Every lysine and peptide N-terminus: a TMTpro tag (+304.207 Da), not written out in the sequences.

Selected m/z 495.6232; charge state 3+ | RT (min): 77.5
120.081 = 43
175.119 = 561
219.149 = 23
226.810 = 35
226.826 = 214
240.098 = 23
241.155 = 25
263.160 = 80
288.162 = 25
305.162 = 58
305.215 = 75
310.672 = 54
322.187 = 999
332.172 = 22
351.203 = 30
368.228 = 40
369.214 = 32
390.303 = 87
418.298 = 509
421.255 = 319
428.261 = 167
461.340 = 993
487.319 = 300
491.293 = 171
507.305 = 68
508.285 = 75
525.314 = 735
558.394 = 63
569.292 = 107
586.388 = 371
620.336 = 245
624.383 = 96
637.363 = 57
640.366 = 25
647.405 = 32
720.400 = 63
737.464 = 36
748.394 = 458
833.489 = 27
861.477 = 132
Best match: WEQLVPPGVR
ID confidence: 99%
Molecular formula: C63[13C]7H110N16[15N]2O17; Monoisotopic mass: 1483.8472 Da; Precursor mass error: +0.4 ppm; Matched intensity: 39%; Bonds covered: 7 of 9; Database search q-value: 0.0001; Source protein: Nicotinate-nucleotide adenylyltransferase (Bd2547, Q6MK64); Protein positions: 447-456; Precursor neutral mass: 1483.848 Da
Peak annotations: y1 = 175.119 | y5(2+) = 263.160 | cleaved tag = 305.215 | int VPPG = 351.203 | y4 = 428.261 | b1 = 491.293 | y5-NH3 = 508.285 | y5 = 525.314 | b2 = 620.336 | y6 = 624.383 | a3 = 720.400 | y7 = 737.464 | b3 = 748.394 | b4 = 861.477

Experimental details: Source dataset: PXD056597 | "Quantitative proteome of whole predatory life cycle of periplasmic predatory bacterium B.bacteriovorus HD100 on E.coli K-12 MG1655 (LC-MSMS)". Organism of origin: Bdellovibrio bacteriovorus HD100. Digestion protease: trypsin. The instrument used was Orbitrap Fusion Lumos.